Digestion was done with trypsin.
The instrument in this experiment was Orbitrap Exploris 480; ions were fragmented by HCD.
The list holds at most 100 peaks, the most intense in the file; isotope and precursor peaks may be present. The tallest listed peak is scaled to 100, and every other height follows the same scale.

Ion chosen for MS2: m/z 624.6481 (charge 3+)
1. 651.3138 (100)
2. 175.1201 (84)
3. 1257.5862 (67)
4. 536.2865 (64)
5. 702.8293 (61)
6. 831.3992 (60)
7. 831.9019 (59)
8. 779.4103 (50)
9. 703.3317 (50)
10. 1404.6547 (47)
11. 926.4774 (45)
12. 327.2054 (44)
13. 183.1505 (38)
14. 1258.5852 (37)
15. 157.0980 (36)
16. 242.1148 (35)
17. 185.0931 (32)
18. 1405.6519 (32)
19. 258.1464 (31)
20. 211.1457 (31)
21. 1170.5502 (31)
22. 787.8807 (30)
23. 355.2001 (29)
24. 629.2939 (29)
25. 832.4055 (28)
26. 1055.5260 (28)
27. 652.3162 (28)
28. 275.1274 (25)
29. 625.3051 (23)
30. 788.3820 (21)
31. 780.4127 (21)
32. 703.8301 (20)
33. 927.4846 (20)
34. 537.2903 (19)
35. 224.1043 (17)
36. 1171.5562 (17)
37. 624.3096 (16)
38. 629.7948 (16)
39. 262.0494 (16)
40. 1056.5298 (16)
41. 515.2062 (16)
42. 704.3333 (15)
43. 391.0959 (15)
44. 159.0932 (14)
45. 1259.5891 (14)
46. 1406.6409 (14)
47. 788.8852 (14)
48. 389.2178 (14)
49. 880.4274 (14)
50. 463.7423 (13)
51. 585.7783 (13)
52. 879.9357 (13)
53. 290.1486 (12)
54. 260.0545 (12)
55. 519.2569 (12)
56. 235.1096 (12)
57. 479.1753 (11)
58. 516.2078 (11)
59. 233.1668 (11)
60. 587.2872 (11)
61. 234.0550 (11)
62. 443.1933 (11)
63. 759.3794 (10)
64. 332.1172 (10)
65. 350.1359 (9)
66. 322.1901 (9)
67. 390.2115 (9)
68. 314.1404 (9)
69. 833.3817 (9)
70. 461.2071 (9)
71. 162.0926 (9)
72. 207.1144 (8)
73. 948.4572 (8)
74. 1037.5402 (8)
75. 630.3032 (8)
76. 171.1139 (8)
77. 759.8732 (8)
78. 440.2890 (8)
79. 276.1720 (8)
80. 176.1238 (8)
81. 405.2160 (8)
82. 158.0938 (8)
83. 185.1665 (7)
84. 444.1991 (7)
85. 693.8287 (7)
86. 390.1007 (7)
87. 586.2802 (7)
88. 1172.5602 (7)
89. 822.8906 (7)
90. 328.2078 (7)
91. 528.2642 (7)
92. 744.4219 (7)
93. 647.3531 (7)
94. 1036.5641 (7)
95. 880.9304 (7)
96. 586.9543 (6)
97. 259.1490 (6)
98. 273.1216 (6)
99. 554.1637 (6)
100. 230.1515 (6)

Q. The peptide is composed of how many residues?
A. Residues: 16.

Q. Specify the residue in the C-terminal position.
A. Arginine, i.e. R.

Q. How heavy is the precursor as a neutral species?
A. 1870.922 Da [(m/z − 1.00728) × 3].

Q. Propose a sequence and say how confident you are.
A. LPSGIFSDEFKDFVDR
Confidence in the match: almost certain, 99%

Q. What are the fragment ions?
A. 157.0980 -> internal-PS-CO | 158.0938 -> y1-NH3 | 171.1139 -> internal-GI | 175.1201 -> y1 | 176.1238 -> y1 13C | 183.1505 -> a2 | 185.0931 -> internal-PS | 207.1144 -> internal-FS-CO | 211.1457 -> b2 | 224.1043 -> internal-PSG-H2O | 235.1096 -> internal-FS | 242.1148 -> internal-PSG | 258.1464 -> internal-SGI | 259.1490 -> internal-SGI 13C | 273.1216 -> y2-NH3 | 276.1720 -> internal-FK | 290.1486 -> y2 | 327.2054 -> a4 | 328.2078 -> a4 13C | 350.1359 -> internal-FSD | 355.2001 -> b4 | 389.2178 -> y3 | 390.2115 -> y6^2 | 405.2160 -> internal-EFK | 463.7423 -> y7^2 | 519.2569 -> y4-NH3 | 528.2642 -> y8^2 | 536.2865 -> y4 | 537.2903 -> y4 13C | 585.7783 -> y9^2 | 586.2802 -> y9^2 13C | 586.9543 -> y15^3 | 587.2872 -> y15^3 13C | 629.2939 -> y10^2 | 629.7948 -> y10^2 13C | 651.3138 -> y5 | 652.3162 -> y5 13C | 693.8287 -> y11-H2O^2 | 702.8293 -> y11^2 | 703.3317 -> y11^2 13C | 703.8301 -> y11^2 13C2 | 704.3333 -> y11^2 13C3 | 759.3794 -> y12^2 | 779.4103 -> y6 | 780.4127 -> y6 13C | 787.8807 -> y13^2 | 788.3820 -> y13^2 13C | 788.8852 -> y13^2 13C2 | 822.8906 -> y14-NH3^2 | 831.3992 -> y14^2 | 831.9019 -> y14^2 13C | 832.4055 -> y14^2 13C2 | 879.9357 -> y15^2 | 926.4774 -> y7 | 927.4846 -> y7 13C | 1055.5260 -> y8 | 1056.5298 -> y8 13C | 1170.5502 -> y9 | 1171.5562 -> y9 13C | 1172.5602 -> y9 13C2 | 1257.5862 -> y10 | 1258.5852 -> y10 13C | 1259.5891 -> y10 13C2 | 1404.6547 -> y11 | 1405.6519 -> y11 13C